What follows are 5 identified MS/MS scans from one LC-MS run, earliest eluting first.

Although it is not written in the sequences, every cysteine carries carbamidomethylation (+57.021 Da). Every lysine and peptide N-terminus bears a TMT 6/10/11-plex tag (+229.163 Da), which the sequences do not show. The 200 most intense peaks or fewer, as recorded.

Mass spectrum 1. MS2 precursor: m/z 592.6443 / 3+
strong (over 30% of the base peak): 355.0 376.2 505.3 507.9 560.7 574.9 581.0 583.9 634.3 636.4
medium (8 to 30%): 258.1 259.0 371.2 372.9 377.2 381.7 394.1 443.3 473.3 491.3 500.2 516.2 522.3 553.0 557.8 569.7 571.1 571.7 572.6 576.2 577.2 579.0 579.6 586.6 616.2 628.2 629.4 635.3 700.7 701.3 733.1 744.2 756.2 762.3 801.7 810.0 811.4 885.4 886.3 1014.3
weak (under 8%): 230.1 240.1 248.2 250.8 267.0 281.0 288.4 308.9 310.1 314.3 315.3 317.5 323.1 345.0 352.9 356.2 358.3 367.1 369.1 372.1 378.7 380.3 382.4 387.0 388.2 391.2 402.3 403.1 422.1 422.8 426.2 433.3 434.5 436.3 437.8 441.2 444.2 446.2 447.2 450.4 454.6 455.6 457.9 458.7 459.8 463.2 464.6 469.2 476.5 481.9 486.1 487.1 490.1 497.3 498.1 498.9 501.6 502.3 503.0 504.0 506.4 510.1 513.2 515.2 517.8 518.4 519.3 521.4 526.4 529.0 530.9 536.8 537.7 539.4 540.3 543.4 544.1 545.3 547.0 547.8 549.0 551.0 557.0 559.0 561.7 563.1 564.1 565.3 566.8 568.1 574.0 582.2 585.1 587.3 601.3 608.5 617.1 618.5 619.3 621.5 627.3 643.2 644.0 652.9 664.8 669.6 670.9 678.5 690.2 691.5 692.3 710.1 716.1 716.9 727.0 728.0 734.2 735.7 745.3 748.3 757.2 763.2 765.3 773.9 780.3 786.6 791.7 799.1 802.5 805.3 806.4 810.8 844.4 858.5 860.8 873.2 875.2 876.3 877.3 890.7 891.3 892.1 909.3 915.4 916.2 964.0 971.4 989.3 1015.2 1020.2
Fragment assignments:
376.2	y1 +K
505.3	y2 +E
634.3	y3 +E
762.3	y4 +Q
891.3	y5 +E
574.9	y7++ +QE
500.2	b3 +AAQ
628.2	b4 +Q
756.2	b5 +Q
885.4	b6 +E
443.3	b6++
1014.3	b7 +E
507.9	b7++
571.7	b8++ +Q
636.4	b9++ +E
700.7	b10++ +E
616.2	y3-H2O
586.6	precursor-H2O+++
377.2	y1 13C
506.4	y2 13C
617.1	y3-H2O 13C
635.3	y3 13C
757.2	b5 13C
763.2	y4 13C
886.3	b6 13C
1015.2	b7 13C
Rank 1: AAQQQEEQEEK, 0.99

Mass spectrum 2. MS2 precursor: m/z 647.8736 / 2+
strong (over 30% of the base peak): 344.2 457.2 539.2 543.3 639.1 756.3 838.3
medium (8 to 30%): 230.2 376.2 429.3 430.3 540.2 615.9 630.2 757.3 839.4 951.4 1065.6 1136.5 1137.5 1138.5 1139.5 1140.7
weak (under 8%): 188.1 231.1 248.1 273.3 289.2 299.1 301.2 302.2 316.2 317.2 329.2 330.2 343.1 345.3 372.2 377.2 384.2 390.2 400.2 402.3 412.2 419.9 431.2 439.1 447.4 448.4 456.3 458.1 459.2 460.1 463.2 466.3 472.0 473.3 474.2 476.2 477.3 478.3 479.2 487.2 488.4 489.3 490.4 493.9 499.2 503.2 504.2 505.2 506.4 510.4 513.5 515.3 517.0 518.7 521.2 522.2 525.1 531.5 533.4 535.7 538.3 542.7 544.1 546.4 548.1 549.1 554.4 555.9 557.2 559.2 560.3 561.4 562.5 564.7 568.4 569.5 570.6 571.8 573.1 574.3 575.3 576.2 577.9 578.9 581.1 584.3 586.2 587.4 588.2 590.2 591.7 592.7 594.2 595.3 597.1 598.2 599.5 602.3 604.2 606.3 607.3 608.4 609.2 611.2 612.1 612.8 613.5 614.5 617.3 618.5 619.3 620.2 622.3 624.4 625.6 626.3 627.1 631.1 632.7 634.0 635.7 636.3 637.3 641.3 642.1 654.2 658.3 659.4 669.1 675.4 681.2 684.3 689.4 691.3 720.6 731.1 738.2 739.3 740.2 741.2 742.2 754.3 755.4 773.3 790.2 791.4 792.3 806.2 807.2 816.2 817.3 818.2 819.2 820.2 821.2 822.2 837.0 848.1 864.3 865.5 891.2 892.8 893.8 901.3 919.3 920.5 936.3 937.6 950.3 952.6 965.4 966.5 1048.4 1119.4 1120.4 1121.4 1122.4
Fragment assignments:
376.2	y1 +K
539.2	y2 +Y
741.2	y4 +SD
838.3	y5 +P
951.4	y6 +L
344.2	b1 +N
457.2	b2 +L
756.3	b5 +PSD
919.3	b6 +Y
820.2	y5-H2O
739.3	b5-NH3
316.2	a1
429.3	a2
639.1	precursor-H2O++
377.2	y1 13C
458.1	b2 13C
540.2	y2 13C
740.2	b5-NH3 13C
742.2	y4 13C
757.3	b5 13C
821.2	y5-H2O 13C
839.4	y5 13C
Rank 1: NLPSDYK, 0.99

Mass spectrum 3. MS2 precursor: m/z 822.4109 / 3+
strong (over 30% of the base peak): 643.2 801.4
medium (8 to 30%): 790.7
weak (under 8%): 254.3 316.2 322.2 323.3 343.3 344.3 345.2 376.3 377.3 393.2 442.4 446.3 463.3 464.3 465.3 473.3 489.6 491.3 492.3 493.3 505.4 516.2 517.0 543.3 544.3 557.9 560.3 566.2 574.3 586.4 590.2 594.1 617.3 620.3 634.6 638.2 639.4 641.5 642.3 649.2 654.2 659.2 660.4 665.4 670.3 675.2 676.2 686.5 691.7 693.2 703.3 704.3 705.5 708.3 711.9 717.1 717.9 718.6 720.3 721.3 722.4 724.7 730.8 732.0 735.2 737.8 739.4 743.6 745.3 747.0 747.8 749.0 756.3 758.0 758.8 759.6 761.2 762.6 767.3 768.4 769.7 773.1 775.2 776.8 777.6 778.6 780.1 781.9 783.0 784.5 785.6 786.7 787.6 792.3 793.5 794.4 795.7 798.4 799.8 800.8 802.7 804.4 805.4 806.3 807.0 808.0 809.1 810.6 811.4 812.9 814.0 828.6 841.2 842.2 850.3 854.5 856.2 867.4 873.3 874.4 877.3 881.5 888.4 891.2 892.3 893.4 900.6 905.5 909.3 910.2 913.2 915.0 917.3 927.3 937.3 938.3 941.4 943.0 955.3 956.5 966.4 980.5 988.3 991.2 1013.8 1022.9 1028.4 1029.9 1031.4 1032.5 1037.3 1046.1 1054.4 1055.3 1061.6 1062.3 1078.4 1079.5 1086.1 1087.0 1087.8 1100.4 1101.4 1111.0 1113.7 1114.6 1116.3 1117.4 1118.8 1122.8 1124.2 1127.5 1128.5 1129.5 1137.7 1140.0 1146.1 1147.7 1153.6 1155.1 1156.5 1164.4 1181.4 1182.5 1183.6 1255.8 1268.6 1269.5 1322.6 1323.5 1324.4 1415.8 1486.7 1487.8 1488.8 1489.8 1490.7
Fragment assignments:
376.3	y1 +K
1031.4	y6
643.2	y8++ +PR
756.3	y10++ +PE
850.3	y12++ +ST
1181.4	b8
377.3	y1 13C
Rank 1: NFM[+15.9949]ESTPEPRPNEWEK, 0.95

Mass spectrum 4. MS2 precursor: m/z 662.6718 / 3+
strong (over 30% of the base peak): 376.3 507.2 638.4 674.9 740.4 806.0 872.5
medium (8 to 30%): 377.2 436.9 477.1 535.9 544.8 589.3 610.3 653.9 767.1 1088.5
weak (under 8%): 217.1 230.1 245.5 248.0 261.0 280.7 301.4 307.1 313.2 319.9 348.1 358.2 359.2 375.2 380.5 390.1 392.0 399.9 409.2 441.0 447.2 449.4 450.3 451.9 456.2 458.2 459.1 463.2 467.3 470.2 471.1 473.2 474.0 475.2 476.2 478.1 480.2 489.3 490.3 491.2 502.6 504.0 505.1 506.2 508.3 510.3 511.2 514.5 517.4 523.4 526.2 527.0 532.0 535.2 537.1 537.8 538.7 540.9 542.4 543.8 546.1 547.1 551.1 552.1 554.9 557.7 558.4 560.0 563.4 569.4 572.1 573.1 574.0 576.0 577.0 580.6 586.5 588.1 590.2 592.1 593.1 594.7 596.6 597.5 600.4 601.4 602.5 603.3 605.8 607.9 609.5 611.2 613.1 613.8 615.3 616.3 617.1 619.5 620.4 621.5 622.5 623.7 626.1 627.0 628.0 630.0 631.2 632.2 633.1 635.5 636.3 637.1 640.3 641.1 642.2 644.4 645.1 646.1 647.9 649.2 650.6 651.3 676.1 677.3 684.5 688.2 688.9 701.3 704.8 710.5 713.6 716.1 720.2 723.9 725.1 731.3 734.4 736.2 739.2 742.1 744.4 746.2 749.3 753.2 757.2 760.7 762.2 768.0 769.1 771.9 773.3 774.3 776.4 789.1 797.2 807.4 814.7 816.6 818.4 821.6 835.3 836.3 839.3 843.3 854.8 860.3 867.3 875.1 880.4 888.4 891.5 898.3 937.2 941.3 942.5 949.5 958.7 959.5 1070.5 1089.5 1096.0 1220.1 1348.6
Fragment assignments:
376.3	y1 +K
507.2	y2 +M
638.4	y3 +M
767.1	y4 +E
898.3	y5 +M
557.7	y7++ +SE
821.6	y12++
773.3	b5
872.5	b6 +V
436.9	b6++
959.5	b7 +S
1088.5	b8 +E
544.8	b8++
610.3	b9++ +M
674.9	b10++ +E
740.4	b11++ +M
806.0	b12++ +M
490.3	y2-NH3
535.9	b8-H2O++
377.2	y1 13C
491.2	y2-NH3 13C
508.3	y2 13C
768.0	y4 13C
774.3	b5 13C
1089.5	b8 13C
Rank 1: DLSDLVSEMEMMK, 0.99

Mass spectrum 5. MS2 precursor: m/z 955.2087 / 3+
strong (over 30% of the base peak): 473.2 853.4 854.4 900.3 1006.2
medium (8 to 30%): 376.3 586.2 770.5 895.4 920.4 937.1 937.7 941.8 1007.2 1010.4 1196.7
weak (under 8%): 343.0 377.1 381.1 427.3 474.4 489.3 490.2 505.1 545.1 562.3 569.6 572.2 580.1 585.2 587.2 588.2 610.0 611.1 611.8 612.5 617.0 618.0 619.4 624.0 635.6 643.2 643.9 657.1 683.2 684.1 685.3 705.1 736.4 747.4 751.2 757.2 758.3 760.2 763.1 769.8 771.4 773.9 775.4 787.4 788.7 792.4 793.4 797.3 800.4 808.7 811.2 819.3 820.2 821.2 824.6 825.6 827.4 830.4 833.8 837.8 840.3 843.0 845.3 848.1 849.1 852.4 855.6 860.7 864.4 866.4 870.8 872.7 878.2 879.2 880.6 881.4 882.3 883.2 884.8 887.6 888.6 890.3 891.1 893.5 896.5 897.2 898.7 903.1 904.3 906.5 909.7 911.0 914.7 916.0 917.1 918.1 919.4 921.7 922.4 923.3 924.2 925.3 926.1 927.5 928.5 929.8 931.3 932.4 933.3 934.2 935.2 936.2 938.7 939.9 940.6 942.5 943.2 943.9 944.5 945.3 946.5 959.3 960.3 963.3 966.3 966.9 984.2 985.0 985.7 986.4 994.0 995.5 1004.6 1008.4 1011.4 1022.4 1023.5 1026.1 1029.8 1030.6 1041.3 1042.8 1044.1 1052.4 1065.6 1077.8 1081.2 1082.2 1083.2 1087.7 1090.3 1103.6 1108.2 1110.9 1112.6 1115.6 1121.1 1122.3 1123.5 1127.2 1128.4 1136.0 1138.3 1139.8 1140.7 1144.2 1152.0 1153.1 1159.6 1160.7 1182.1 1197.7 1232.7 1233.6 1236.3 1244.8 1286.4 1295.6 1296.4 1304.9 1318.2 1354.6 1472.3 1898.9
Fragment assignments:
376.3	y1 +K
473.2	y2 +P
586.2	y3 +I
685.3	y4 +V
853.4	y6 +PA
1065.6	y8 +VL
770.5	b6
900.3	b15++
1006.2	b17++ +VL
941.8	y15-H2O++ or y15-NH3++
377.1	y1 13C
474.4	y2 13C
587.2	y3 13C
771.4	b6 13C
854.4	y6 13C
Rank 1: EGPVASPPFMDLEQAVLPAVIPK, 0.90

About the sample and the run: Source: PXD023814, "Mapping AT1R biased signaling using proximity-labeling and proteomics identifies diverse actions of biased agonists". The sample originates from Homo sapiens. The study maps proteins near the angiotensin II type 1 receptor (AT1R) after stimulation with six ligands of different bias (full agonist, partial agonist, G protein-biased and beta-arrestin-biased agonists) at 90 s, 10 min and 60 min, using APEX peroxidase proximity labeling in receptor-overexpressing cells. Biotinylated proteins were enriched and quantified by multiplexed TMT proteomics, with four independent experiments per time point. Sample conditions: material: cells (streptavidin-enriched proximity-labeled proteins); genotype: doxycycline-inducible AT1R-APEX overexpression; extract: biotin-streptavidin enrichment; method: TMT multiplexed labeling, Orbitrap. For digestion, trypsin was used. The technique used to fragment the peptides was CID. Fragment m/z values are accurate only to about 0.5.